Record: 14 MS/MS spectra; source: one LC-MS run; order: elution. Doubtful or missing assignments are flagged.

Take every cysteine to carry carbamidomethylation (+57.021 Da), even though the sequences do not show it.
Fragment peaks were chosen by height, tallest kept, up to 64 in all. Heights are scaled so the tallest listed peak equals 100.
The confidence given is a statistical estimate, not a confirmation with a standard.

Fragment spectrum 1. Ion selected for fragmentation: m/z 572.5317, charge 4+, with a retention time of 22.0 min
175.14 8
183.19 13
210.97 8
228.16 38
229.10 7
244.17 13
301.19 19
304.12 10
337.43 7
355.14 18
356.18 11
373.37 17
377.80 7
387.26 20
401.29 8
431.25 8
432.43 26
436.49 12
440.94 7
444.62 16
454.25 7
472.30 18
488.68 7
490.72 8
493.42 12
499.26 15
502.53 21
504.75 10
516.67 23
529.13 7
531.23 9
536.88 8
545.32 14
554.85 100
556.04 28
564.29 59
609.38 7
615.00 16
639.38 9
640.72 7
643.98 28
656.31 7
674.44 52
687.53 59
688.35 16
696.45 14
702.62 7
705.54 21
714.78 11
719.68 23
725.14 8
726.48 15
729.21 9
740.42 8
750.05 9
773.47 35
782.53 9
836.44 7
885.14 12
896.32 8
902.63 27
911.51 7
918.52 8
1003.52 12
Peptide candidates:
1. LNMSHGTHEEHQDRLDLVR (probable, 90%)
Chemical formula: C94H151N33O32S
Order taken from the database: L1-N2, S4-T7, E10-L15, L17-V18
Fragment ions: 687.53 (y(17)+++), 228.16 (b(2)+), 773.47 (y(12)++), 643.98 (y(16)+++), 502.53 (y(4)+), 705.54 (y(11)++), 387.26 (y(3)+), 750.05 (b(13)-H2O++), 210.97 (b(2)-NH3+), 175.14 (y(1)+), 640.72 (y(10)++)

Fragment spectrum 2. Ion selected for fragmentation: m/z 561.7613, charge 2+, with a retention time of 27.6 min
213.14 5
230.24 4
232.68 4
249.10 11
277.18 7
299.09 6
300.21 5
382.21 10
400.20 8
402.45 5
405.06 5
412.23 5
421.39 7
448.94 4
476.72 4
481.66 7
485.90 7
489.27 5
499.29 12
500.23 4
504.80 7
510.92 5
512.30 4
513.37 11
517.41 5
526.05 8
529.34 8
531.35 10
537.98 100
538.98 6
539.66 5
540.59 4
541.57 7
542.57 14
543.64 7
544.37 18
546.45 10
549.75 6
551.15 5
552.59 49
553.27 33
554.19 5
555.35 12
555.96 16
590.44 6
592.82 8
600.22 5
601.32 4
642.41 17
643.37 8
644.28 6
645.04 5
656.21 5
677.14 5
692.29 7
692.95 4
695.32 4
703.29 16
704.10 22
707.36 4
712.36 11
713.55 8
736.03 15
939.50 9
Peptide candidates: unidentified

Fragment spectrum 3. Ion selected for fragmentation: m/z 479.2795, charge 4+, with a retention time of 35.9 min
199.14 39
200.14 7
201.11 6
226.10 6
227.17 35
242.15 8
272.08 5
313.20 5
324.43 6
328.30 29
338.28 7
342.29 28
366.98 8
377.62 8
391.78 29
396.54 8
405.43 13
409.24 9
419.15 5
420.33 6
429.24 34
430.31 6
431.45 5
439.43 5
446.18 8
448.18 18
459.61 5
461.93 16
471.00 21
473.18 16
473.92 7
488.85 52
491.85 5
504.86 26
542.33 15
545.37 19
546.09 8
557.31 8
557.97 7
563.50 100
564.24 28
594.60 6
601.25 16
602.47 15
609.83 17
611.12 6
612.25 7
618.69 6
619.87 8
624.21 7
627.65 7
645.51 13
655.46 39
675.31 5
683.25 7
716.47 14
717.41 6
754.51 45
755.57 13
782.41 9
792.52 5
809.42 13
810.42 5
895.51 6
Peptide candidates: no confident match

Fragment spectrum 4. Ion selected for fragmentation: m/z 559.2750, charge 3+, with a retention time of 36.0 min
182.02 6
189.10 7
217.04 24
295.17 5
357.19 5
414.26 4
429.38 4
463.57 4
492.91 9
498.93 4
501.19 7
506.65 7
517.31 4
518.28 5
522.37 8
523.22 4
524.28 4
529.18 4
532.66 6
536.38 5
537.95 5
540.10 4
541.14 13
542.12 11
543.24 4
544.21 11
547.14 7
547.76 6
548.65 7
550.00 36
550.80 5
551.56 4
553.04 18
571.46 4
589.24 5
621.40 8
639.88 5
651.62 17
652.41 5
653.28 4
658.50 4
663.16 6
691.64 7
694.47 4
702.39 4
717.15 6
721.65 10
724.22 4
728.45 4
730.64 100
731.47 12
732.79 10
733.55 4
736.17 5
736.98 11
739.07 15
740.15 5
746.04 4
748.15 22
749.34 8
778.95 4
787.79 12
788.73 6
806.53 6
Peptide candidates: none found

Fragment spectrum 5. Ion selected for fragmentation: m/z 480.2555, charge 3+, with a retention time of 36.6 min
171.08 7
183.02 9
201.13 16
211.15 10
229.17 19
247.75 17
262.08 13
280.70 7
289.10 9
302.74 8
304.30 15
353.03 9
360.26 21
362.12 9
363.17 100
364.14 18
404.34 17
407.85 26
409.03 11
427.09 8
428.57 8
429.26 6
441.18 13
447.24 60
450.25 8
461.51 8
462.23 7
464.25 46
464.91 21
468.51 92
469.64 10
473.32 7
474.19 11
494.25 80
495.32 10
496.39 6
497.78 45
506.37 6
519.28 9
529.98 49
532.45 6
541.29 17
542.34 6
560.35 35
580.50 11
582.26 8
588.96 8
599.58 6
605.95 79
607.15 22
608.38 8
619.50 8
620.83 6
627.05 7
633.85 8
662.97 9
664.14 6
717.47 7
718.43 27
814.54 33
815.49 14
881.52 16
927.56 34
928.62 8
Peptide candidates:
1. EVPAHLGQIMTSR (likely, 75%)
Fragment ions: 363.17 (y(3)+), 494.25 (y(4)+), 605.95 (y(11)++), 529.98 (b(10)-H2O++), 464.25 (b(9)-H2O++), 407.85 (b(8)-H2O++), 229.17 (b(2)+), 364.14 (y(3)+ M+1), 247.75 (y(4)++), 404.34 (y(11)+++), 201.13 (a(2)+), 304.30 (y(5)++), 262.08 (y(2)+), 580.50 (b(11)-H2O++), 495.32 (y(4)+ M+1), 211.15 (b(2)-H2O+), 353.03 (b(7)++), 473.32 (b(9)++)

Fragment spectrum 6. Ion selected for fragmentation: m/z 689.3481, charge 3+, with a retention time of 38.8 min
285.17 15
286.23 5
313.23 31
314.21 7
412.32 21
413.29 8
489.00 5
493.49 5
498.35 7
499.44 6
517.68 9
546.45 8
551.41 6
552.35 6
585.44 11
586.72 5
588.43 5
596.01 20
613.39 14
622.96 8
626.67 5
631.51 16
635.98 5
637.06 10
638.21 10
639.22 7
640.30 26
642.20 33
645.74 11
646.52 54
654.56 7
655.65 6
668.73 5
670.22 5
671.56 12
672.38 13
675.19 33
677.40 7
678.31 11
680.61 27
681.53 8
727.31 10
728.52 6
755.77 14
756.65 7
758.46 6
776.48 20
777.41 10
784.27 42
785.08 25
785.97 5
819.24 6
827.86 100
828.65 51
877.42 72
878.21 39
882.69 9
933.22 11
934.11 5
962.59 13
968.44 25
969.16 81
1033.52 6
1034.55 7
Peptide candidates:
1. MGVKVMASTKVDAINDSGDK (possible, 40%)
Fragment ions: 646.52 (b(6)+), 675.19 (y(13)++), 968.44 (y(19)++), 776.48 (y(15)++), 645.74 (y(19)+++), 517.68 (b(10)++ or y(10)++), 622.96 (y(12)-H2O++), 498.35 (b(5)-NH3+), 819.24 (y(8)+)

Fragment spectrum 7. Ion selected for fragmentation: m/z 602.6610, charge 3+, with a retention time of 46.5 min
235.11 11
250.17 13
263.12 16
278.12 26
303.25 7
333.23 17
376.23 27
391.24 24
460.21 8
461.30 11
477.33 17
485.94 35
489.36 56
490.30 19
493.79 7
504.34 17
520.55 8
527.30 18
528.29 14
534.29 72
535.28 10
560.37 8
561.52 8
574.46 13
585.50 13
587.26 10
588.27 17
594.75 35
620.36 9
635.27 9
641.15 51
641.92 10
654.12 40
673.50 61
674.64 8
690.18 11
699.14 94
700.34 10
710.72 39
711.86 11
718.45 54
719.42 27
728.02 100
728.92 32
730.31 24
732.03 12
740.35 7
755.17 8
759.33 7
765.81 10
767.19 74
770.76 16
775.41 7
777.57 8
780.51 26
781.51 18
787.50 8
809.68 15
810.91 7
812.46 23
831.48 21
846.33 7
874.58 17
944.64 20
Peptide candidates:
1. LADAGVGTPAVHGPFQLR (possible, 45%)
Fragment ions: 718.45 (y(14)++), 527.30 (b(6)+), 690.18 (y(13)++)

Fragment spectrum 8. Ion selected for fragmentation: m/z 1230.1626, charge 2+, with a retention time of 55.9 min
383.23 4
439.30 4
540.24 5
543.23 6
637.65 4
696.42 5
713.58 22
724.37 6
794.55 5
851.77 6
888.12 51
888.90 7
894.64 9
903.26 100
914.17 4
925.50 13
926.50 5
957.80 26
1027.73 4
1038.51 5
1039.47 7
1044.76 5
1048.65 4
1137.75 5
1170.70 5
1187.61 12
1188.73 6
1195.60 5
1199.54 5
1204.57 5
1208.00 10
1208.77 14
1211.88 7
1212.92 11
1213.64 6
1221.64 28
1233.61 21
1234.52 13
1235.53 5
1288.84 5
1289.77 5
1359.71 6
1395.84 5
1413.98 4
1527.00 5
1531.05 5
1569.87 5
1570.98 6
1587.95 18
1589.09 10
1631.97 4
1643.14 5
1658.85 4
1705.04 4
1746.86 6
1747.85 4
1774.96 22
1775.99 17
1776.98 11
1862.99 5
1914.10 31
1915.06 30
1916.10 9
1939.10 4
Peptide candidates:
1. (pyro)-QTIITDSIPMATPHTRPVQITR (possible, 60%)
Fragment ions: 903.26 (y(16)++), 713.58 (y(6)+), 1587.95 (y(14)-NH3+), 1187.61 (y(10)-NH3+), 1589.09 (y(14)-NH3+ M+1), 1359.71 (y(12)-NH3+), 724.37 (b(7)-H2O+), 1746.86 (b(16)+), 1188.73 (y(10)-NH3+ M+1), 1288.84 (y(11)-NH3+), 696.42 (y(6)-NH3+), 1204.57 (y(10)+), 540.24 (b(5)+), 1289.77 (y(11)-NH3+ M+1), 1137.75 (b(11)-NH3+), 1747.85 (b(16)+ M+1), 439.30 (b(4)+)

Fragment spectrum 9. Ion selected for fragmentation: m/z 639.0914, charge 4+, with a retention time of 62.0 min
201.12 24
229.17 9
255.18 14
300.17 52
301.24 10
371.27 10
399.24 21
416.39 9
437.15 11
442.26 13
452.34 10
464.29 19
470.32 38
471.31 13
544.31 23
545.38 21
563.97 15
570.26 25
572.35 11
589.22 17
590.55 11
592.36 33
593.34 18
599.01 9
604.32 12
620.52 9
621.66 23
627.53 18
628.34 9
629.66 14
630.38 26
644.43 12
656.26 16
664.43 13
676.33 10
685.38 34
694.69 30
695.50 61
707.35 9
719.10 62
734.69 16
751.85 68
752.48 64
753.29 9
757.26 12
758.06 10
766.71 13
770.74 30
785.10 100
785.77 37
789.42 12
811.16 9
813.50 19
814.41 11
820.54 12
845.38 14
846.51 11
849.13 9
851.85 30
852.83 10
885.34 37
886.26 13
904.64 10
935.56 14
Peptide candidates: no confident match

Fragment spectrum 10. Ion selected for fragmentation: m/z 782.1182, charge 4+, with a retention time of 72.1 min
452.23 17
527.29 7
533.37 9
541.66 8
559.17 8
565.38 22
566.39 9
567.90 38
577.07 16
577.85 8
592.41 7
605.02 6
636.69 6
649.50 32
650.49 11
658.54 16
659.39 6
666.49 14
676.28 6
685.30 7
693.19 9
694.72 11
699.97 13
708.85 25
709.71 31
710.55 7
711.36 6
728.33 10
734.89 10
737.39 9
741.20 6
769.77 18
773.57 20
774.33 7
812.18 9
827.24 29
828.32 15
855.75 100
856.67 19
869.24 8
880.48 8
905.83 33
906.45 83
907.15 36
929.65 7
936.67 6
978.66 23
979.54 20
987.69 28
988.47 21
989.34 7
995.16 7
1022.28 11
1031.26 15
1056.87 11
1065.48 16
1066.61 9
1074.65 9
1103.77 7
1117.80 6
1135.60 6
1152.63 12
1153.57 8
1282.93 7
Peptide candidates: unidentified

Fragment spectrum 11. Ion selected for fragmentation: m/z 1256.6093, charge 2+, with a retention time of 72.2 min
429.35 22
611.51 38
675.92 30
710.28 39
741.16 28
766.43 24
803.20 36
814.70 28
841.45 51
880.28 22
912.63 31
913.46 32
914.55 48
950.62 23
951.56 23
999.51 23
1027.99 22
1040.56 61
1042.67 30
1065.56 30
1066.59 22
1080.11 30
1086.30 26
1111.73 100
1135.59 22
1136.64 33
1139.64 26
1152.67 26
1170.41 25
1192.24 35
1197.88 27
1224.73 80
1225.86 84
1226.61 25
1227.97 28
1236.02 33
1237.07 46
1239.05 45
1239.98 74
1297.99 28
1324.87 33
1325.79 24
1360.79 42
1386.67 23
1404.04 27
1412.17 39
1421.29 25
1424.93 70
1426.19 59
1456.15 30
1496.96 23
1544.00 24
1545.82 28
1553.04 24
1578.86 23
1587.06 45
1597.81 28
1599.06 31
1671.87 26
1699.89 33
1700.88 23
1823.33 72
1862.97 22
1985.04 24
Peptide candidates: no reliable match

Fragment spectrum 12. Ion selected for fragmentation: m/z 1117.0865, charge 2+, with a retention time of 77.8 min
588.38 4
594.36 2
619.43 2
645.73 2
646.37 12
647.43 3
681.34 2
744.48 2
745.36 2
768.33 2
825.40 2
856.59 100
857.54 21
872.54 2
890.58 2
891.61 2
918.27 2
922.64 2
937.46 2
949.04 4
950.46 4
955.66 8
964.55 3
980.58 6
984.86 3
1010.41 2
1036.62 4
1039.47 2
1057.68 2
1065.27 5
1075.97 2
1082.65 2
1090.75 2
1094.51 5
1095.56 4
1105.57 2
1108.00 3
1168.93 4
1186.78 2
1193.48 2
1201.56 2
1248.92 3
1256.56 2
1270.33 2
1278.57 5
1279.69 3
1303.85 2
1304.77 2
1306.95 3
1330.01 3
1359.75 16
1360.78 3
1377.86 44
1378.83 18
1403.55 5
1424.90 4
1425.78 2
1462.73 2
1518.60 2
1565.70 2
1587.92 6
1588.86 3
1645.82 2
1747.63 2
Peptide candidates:
1. GFTVVAMALSDDAVPLPQFVR (probable, 85%)
Chemical formula: C102H161N25O29S
Order taken from the database: G1-T3, V4-L9, S10-A13, P15-L16, P17-R21
Fragment ions: 856.59 (y(7)+), 1377.86 (b(14)+), 857.54 (y(7)+ M+1), 1378.83 (b(14)+ M+1), 1359.75 (b(14)-H2O+), 646.37 (y(5)+), 955.66 (y(8)+), 1587.92 (b(16)+), 1278.57 (b(13)+), 1588.86 (b(16)+ M+1), 1279.69 (b(13)+ M+1), 1360.78 (b(14)-H2O+ M+1), 647.43 (y(5)+ M+1), 964.55 (y(18)++), 890.58 (b(9)+), 872.54 (b(9)-H2O+)

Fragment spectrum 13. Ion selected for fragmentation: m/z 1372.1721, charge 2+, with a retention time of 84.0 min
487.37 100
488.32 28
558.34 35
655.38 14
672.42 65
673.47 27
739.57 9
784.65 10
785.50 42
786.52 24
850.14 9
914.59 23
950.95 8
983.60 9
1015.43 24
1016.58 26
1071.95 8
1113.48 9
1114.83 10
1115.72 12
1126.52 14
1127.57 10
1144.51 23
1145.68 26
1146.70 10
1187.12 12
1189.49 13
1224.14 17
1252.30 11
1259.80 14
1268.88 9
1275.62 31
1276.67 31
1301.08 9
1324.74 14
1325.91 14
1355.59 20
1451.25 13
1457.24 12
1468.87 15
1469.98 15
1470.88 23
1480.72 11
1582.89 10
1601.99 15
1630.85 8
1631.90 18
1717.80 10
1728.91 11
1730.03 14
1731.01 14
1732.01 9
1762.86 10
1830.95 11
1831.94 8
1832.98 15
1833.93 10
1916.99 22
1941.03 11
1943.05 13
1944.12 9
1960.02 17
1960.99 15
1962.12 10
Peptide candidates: not identified

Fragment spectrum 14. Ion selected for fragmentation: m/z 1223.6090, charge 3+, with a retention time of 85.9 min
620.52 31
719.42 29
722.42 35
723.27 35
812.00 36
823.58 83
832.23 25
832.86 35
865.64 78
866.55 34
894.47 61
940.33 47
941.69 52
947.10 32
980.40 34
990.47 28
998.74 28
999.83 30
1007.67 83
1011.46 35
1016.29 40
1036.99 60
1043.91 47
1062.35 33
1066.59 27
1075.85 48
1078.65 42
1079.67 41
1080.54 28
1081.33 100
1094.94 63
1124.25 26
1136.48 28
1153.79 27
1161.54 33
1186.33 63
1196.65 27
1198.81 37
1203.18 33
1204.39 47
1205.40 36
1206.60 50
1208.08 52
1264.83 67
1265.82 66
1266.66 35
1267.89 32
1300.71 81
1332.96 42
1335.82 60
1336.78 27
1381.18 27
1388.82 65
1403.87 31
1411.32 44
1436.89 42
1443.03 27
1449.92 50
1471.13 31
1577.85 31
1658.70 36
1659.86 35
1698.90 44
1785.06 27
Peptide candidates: unidentified

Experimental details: The analysed material came from Cutibacterium granulosum DSM 20700. The peptides result from digestion with trypsin. The mass spectrometer used was Orbitrap Fusion Lumos, with CID as the fragmentation method. Low-resolution MS/MS; allow 0.5 m/z on fragment masses.